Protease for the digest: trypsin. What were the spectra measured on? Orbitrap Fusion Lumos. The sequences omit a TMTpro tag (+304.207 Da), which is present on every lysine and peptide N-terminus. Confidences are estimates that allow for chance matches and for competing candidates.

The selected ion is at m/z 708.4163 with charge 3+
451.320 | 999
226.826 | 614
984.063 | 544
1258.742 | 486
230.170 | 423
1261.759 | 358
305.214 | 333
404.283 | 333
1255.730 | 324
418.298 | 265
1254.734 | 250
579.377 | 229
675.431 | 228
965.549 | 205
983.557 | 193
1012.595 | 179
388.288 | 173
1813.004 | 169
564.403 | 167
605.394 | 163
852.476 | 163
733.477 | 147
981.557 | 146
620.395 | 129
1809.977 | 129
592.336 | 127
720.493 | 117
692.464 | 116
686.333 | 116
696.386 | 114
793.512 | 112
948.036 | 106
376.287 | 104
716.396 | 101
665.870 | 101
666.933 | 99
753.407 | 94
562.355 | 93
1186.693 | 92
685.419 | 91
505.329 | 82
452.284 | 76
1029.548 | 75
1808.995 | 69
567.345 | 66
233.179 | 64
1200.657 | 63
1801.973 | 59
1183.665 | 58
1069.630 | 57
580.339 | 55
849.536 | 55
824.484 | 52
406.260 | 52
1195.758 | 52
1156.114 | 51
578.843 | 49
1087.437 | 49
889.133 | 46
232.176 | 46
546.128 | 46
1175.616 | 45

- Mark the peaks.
  305.21 whole tag, 451.32 y1, 562.36 y2-NH3, 579.38 y2, 592.34 b5²⁺, 665.87 b6²⁺, 675.43 y3-NH3, 692.46 y3, 716.40 b7²⁺, 793.51 y4, 1069.63 y6, 1183.67 b5, 1200.66 y7

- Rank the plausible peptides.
  1) GEKMEFTIQK - 99%
Likely co-fragmented peptide: VYEGVLK, 2+, precursor 708.44. Ions: 564.40 y2, 567.35 b2, 696.39 b3, 720.49 y4, 753.41 b4, 849.54 y5, 852.48 b5, 1012.60 y6